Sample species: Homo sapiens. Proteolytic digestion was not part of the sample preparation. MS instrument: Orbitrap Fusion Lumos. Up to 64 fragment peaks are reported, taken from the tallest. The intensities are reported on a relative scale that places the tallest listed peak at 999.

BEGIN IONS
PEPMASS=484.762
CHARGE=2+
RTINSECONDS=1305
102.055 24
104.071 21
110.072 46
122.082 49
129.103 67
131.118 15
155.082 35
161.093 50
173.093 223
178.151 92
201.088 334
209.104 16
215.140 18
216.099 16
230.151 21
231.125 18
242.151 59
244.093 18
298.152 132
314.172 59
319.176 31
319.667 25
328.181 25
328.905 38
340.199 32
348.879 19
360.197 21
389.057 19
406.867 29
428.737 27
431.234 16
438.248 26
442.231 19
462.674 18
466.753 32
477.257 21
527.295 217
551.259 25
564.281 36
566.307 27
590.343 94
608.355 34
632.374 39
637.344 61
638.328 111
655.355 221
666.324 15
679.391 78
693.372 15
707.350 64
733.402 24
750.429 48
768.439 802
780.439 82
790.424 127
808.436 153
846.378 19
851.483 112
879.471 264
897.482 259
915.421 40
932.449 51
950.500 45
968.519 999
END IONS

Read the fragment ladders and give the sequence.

The precursor at m/z 484.762 with charge 2+ has a neutral mass of 967.509 Da.

With water plus a proton (19.018) as the starting point, the y ladder from the C-terminus reads:
y2 161.093: +142.075 = perhaps A + A
y3 298.152: +137.059 = H
y5 527.295: +229.143 = a gap that could be K + T
y6 655.355: +128.060 = Q
y7 768.439: +113.084 = L/I
y8 897.482: +129.043 = E
From the last y ion to the whole peptide (MH+): 71.03 = A

With a proton (1.007) as the starting point, the b ladder from the N-terminus reads:
b2 201.088: +200.081 = a gap that could be A + E, or C + P
b3 314.172: +113.084 = L/I
b4 442.231: +128.059 = Q
b 808.436: +366.205 = unidentified residues
b 879.471: +71.035 = A
End of the b ladder to MH+ - H2O: 71.04 = A

From these steps alone: AELQ[229.143 Da]HAA. Mass does not tell L from I, so L stands for either.

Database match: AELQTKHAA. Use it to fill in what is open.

229.143 = TK (calculated 229.143)
Whole peptide: calculated 967.509 Da, measured 967.509.

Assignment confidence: 0.99
Ions assigned:
102.055	E immonium
110.072	H immonium
161.093	y_2
173.093	a_2
201.088	b_2
209.104	internal HA
230.151	internal TK
242.151	internal LQ
298.152	y_3
314.172	b_3
319.176	y_6-H2O 2+
319.667	y_6-NH3 2+
328.181	y_6 2+
431.234	b_8-H2O 2+
438.248	internal TKHA
442.231	b_4
527.295	y_5
637.344	y_6-H2O
638.328	y_6-NH3
655.355	y_6
750.429	y_7-H2O
768.439	y_7
780.439	a_7
790.424	b_7-H2O
808.436	b_7
879.471	b_8
897.482	y_8
968.519	precursor